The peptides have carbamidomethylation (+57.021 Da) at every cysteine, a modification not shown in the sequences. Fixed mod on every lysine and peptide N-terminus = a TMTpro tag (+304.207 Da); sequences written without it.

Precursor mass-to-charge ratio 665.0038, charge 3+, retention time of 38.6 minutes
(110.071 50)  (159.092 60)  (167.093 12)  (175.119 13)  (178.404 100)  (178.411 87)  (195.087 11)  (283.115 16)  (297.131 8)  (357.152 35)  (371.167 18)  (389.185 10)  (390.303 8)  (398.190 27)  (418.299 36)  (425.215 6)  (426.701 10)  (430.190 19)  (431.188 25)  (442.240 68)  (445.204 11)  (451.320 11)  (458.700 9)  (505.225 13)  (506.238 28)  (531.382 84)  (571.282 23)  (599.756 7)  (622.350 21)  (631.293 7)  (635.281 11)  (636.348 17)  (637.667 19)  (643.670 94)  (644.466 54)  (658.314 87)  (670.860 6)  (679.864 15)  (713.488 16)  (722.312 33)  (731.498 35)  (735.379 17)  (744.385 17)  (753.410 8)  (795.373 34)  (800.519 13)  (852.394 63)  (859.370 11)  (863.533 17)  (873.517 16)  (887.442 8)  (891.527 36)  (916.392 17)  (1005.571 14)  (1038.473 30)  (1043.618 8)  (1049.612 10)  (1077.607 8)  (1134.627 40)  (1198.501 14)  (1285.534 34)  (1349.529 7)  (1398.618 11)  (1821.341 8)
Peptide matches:
#1 LLISCWGHSEPSM[Oxidation]R (0.99)
Chemical formula: C80[13C]7H138N22[15N]2O25S2
Explained intensity: 71%
Protein's organism: Homo sapiens
Measured neutral mass: 1991.990 Da
Fragment assignments:
110.071  H immonium
159.092  W immonium
175.119  y1+
390.303  a1+
398.190  y7-CH4SO++
418.299  b1+
426.701  y8-CH4SO++
430.190  y7++
442.240  y4-CH4SO+
458.700  y8++
506.238  y4+
531.382  b2+
571.282  y5-CH4SO+
635.281  y5+
636.348  b8++
643.670  prec-CH4SO+++
644.466  b3+
658.314  y6-CH4SO+
670.860  b9-H2O++
679.864  b9++
713.488  b4-H2O+
722.312  y6+
731.498  b4+
735.379  b10-H2O++
744.385  b10++
795.373  y7-CH4SO+
852.394  y8-CH4SO+
859.370  y7+
863.533  a5+
873.517  b5-H2O+
891.527  b5+
916.392  y8+
1038.473  y9-CH4SO+
1049.612  a6+
1077.607  b6+
1134.627  b7+
1198.501  y10-CH4SO+
1285.534  y11-CH4SO+
1349.529  y11+
1398.618  y12-CH4SO+

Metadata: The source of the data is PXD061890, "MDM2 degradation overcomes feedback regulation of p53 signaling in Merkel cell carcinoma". Organism of origin: Homo sapiens. For digestion, trypsin was used. Spectra were recorded on Orbitrap Fusion Lumos using HCD fragmentation.